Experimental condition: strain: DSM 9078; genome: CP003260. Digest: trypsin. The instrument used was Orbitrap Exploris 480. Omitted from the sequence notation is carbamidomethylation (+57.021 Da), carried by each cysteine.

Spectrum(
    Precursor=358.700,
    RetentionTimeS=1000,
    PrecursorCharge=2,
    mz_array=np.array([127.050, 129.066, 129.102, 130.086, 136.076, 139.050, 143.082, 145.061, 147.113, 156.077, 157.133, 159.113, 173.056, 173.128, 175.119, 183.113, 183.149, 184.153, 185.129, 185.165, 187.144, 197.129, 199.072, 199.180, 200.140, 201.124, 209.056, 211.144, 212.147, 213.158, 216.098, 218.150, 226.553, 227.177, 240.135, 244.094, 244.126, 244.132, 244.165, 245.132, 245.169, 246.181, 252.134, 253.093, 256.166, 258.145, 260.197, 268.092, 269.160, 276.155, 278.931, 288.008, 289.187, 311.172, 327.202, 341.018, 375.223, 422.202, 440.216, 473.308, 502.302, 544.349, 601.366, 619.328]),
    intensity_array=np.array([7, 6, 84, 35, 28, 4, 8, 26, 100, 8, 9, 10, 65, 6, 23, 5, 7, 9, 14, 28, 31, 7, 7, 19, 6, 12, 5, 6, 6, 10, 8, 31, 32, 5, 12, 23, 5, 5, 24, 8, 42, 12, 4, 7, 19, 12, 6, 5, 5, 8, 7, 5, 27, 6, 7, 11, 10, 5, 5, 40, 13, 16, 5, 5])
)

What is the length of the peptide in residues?
It contains 8 residues.

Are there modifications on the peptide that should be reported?
None to report.

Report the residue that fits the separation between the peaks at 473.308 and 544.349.
Between the peaks lies a gap of 71.041, matching alanine (A), for which the residue mass is 71.037.

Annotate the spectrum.
129.102 y1-H2O | 130.086 y1-NH3 | 145.061 a2 | 147.113 y1 | 173.056 b2 | 200.140 y2-H2O | 201.124 y2-NH3 | 216.098 a3 | 218.150 y2 | 244.094 b3 | 256.166 int. ALA | 289.187 y3 | 327.202 int. ALAA | 473.308 y5 | 544.349 y6 | 601.366 y7

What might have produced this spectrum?
DGALAAAK
Posterior probability: 99%

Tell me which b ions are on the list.
b2 and b3.

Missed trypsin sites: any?
Zero.

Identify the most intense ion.
It is y1 at m/z 147.113: the last residue (K), charge 1+.